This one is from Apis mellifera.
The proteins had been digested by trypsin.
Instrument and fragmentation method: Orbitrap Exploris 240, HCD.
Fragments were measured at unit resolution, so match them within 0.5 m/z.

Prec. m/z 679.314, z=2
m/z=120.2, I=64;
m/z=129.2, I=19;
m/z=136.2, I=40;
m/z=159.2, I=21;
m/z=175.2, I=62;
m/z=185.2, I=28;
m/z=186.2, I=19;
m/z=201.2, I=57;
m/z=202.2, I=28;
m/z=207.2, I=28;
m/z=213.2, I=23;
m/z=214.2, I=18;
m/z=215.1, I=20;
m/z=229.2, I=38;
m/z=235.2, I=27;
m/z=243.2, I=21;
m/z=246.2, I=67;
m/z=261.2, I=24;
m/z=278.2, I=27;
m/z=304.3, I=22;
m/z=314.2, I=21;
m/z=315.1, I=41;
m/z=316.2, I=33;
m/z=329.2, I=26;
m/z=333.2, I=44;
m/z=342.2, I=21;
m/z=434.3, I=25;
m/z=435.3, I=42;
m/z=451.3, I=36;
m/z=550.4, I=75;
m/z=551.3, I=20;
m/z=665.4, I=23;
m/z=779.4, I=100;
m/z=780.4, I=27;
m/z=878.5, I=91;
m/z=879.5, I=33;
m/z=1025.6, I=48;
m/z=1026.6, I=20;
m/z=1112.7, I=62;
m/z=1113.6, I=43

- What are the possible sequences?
  MNSFVNDVFER [high, 99%]

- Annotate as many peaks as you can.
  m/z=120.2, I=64 F immonium;
m/z=129.2, I=19 ?;
m/z=136.2, I=40 ?;
m/z=159.2, I=21 ?;
m/z=175.2, I=62 y1;
m/z=185.2, I=28 ?;
m/z=186.2, I=19 ?;
m/z=201.2, I=57 ?;
m/z=202.2, I=28 ?;
m/z=207.2, I=28 ?;
m/z=213.2, I=23 ?;
m/z=214.2, I=18 ?;
m/z=215.1, I=20 ?;
m/z=229.2, I=38 b2-NH3;
m/z=235.2, I=27 ?;
m/z=243.2, I=21 ?;
m/z=246.2, I=67 b2;
m/z=261.2, I=24 ?;
m/z=278.2, I=27 ?;
m/z=304.3, I=22 y2;
m/z=314.2, I=21 ?;
m/z=315.1, I=41 b3-H2O;
m/z=316.2, I=33 ?;
m/z=329.2, I=26 ?;
m/z=333.2, I=44 b3;
m/z=342.2, I=21 ?;
m/z=434.3, I=25 y3-NH3;
m/z=435.3, I=42 ?;
m/z=451.3, I=36 y3;
m/z=550.4, I=75 y4;
m/z=551.3, I=20 y4 isotope;
m/z=665.4, I=23 y5;
m/z=779.4, I=100 y6;
m/z=780.4, I=27 y6 isotope;
m/z=878.5, I=91 y7;
m/z=879.5, I=33 y7 isotope;
m/z=1025.6, I=48 y8;
m/z=1026.6, I=20 y8 isotope;
m/z=1112.7, I=62 y9;
m/z=1113.6, I=43 y9 isotope

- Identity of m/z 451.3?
  m/z 451.3 is assigned as y3, that is, the last 3 residues (FER), charge 1+.

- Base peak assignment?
  Peak m/z 779.4 -> y6: the last 6 residues (NDVFER), charge 1+.

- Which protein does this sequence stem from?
  Histone H2B (724633, A0A088A0N5), residues 60 to 70; number of other genes with the same peptide: 2.

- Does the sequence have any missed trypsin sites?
  None.